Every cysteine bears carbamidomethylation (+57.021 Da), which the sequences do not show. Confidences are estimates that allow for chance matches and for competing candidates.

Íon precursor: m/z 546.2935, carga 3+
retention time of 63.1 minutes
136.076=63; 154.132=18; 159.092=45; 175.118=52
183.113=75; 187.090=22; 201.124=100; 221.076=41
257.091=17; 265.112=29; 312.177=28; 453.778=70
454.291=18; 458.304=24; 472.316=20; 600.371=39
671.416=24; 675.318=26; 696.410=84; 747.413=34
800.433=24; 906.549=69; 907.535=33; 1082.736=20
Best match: EVETTGNPLSHAILR
Estimated confidence: 90%
Elemental formula: C70H117N21O24
Monoisotopic mass: 1635.8580 Da
Share of listed intensity explained: 39%
Cleavages seen: 3 of 14
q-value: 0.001
From protein: Phospho-2-dehydro-3-deoxyheptonate aldolase (SPD_1511, A0A0H2ZQ82)
Protein positions: 210-224
Measured neutral mass: 1635.859 Da
Fragment assignments:
136.076=63 "?"; 154.132=18 "?"; 159.092=45 "?"; 175.118=52 "y1"
183.113=75 "?"; 187.090=22 "?"; 201.124=100 "a2"; 221.076=41 "?"
257.091=17 "?"; 265.112=29 "?"; 312.177=28 "?"; 453.778=70 "y8++"
454.291=18 "?"; 458.304=24 "?"; 472.316=20 "?"; 600.371=39 "?"
671.416=24 "?"; 675.318=26 "?"; 696.410=84 "y6"; 747.413=34 "?"
800.433=24 "?"; 906.549=69 "y8"; 907.535=33 "?"; 1082.736=20 "?"

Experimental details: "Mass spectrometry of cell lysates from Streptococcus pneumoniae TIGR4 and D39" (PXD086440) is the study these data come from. Species listed for the study: Streptococcus pneumoniae TIGR4 and Streptococcus pneumoniae D39. Conditions of this sample: strain: D39; genotype: wild type; material: cell lysate; extract: size-exclusion fractions 4-5, >10 kDa, SDS-PAGE band. The proteins underwent trypsin digestion. Acquired on Q Exactive HF.